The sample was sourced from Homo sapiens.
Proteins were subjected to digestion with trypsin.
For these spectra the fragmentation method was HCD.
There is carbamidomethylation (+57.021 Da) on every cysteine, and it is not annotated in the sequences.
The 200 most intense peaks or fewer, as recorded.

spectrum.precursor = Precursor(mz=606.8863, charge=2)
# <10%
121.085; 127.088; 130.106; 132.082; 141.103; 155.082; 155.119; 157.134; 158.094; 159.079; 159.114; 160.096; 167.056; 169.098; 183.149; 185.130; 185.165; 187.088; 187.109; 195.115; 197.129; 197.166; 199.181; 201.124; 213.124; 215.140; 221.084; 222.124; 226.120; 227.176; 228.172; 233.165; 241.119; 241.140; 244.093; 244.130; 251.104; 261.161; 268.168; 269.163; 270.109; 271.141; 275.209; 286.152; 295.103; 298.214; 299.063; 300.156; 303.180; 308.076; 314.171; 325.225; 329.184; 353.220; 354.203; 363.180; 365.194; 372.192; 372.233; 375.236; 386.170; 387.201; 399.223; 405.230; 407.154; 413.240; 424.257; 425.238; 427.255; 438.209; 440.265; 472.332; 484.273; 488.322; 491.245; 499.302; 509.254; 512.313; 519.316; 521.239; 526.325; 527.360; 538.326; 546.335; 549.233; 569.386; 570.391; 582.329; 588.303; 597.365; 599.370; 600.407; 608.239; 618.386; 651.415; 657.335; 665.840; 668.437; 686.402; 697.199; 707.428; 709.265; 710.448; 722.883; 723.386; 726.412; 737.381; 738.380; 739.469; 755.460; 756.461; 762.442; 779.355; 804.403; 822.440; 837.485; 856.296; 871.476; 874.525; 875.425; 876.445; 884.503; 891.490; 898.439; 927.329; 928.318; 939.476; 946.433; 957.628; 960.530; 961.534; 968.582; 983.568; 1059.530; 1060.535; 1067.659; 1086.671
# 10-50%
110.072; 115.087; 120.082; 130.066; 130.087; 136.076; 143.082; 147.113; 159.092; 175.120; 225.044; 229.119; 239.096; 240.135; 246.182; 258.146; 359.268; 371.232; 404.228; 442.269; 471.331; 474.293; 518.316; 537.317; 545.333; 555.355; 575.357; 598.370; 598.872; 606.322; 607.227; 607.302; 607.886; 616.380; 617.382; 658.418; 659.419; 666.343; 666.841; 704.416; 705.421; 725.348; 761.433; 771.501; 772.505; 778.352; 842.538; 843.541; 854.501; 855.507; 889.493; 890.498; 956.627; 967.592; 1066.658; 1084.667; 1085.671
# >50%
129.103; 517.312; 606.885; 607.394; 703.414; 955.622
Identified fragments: 147.113 is y1, 246.182 is y2, 359.268 is y3, 474.293 is y4, 545.333 is y5, 658.418 is y6, 771.501 is y7, 842.538 is y8, 955.622 is y9, 1084.667 is y10, 258.146 is b2, 371.232 is b3, 442.269 is b4, 555.355 is b5, 668.437 is b6, 739.469 is b7, 854.501 is b8, 967.592 is b9, 1066.658 is b10, 129.103 is y1-H2O, 130.087 is y1-NH3, 228.172 is y2-H2O, 240.135 is b2-H2O, 241.119 is b2-NH3, 353.220 is b3-H2O, 354.203 is b3-NH3, 424.257 is b4-H2O, 425.238 is b4-NH3, 651.415 is b6-NH3, 527.360 is a5, 598.370 is precursor-NH3++, 606.885 is precursor++, 298.214 is int(LAI), 300.156 is int(LAD), 314.171 is int(Q[+0.9840]LA), 399.223 is int(ADLV), 413.240 is int(ILAD), 427.255 is int(Q[+0.9840]LAI), 130.106 is y1-H2O 13C, 241.140 is b2-H2O 13C, 372.233 is b3 13C, 546.335 is y5 13C, 598.872 is precursor-NH3++ 13C, 599.370 is precursor-NH3++ 13C2, 659.419 is y6 13C, 772.505 is y7 13C, 843.541 is y8 13C, 855.507 is b8 13C, 956.627 is y9 13C, 957.628 is y9 13C2, 1067.659 is b10 13C, 1085.671 is y10 13C, 1086.671 is y10 13C2
Candidate sequences:
  KQ[+0.9840]LAILADLVK: 99%
Modifications: deamidation on Q2 | Elemental formula: C56H101N13O16 | Bonds covered: 10 of 10 | Protein's organism: Homo sapiens | Residues the ladder does not order: none